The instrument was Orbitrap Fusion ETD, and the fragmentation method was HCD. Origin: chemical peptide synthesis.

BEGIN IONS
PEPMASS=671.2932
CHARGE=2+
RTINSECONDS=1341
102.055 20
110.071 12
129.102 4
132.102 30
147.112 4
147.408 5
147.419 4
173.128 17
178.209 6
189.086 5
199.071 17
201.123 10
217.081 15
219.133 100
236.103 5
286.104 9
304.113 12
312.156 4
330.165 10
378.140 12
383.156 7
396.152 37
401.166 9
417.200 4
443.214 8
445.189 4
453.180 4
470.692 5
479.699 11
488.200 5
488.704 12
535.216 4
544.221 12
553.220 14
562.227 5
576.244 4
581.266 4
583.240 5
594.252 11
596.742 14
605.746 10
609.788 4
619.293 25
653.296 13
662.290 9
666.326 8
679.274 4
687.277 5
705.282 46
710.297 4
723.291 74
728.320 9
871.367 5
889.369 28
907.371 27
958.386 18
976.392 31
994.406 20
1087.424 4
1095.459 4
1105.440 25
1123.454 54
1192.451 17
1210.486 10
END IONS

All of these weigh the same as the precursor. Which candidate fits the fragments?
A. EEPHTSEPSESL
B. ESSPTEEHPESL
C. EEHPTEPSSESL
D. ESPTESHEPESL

Option C, EEHPTEPSSESL. Match counts for b and y ions: 9 for A, 10 for B, 12 for C and 9 for D.

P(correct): 99%
Peak annotations: a1 (102.06) | immonium H (110.07) | y1 (132.10) | int. SE-CO (189.09) | int. SE-H2O (199.07) | y2-H2O (201.12) | int. SE (217.08) | y2 (219.13) | int. SSE-H2O (286.10) | int. SSE (304.11) | y3-H2O (330.17) | b3-H2O (378.14) | b3 (396.15) | int. EPSS (401.17) | y4-H2O (417.20) | b8-H2O++ (445.19) | int. PSSES (488.20) | b9-H2O++ (488.70) | b10-H2O++ (553.22) | b10++ (562.23) | b5-H2O (576.24) | b5 (594.25) | b11-H2O++ (596.74) | b11++ (605.75) | y6 (619.29) | prec-H2O++ (662.29) | b6-H2O (705.28) | b6 (723.29) | b8-H2O (889.37) | b8 (907.37) | b9-H2O (976.39) | b9 (994.41) | a10 (1095.46) | b10-H2O (1105.44) | b10 (1123.45) | b11 (1210.49)